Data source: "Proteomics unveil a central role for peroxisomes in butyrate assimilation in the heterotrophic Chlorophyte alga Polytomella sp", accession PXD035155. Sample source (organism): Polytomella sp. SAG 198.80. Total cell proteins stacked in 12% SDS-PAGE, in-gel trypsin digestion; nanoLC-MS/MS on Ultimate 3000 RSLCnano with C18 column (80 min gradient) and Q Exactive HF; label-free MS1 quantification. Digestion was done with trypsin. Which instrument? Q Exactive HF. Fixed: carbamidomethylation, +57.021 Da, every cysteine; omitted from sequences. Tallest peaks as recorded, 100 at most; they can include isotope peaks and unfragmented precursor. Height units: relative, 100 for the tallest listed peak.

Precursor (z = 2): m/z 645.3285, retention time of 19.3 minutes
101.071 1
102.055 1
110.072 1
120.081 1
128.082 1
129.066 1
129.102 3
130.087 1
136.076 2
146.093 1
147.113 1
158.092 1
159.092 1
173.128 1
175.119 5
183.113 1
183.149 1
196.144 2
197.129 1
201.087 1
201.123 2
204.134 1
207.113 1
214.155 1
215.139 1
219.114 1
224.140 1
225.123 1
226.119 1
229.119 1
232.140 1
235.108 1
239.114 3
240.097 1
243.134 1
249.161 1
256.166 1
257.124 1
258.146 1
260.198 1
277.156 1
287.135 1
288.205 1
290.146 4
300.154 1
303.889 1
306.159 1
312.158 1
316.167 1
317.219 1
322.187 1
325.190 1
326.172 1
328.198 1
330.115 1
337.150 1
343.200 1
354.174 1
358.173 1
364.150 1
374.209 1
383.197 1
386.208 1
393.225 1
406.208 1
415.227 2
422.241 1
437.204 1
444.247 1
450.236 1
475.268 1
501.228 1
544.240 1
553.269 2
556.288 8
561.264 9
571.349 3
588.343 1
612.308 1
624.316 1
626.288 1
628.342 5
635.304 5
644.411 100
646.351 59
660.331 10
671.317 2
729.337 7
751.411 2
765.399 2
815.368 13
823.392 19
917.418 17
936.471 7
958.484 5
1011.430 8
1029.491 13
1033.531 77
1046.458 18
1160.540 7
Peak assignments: y1 175.119 | y2 290.146 | y5 561.264 | y6 660.331 | y7 823.392 | y8 936.471 | y9 1033.531 | b2 257.124 | b3 354.174 | y1-NH3 158.092 | y5-NH3 544.240 | b2-H2O 239.114 | b2-NH3 240.097 | b3-NH3 337.150 | b4-NH3 450.236 | b5-H2O 612.308 | a1 101.071 | QP internal 226.119 | LY-CO internal 249.161 | VGV internal 256.166 | LY internal 277.156 | PLY internal 374.209 | imm. Y 136.076
Best match: QQPLYVGVDDR
ID confidence: firm
Modifications: none; Calculated mass: 1288.6412 Da; Precursor error: +1.0 ppm; From protein: ATP-dependent RNA helicase (PPAR00522_LOCUS13054, A0A7S0V161); Residues: 309-319; Precursor neutral mass: 1288.642 Da
Further peaks fit a co-eluting peptide: QLETSGDYAFR (2+, m/z 643.80): y2 322.187 | y3 393.225 | y4 556.288 | y5 671.317 | y7 815.368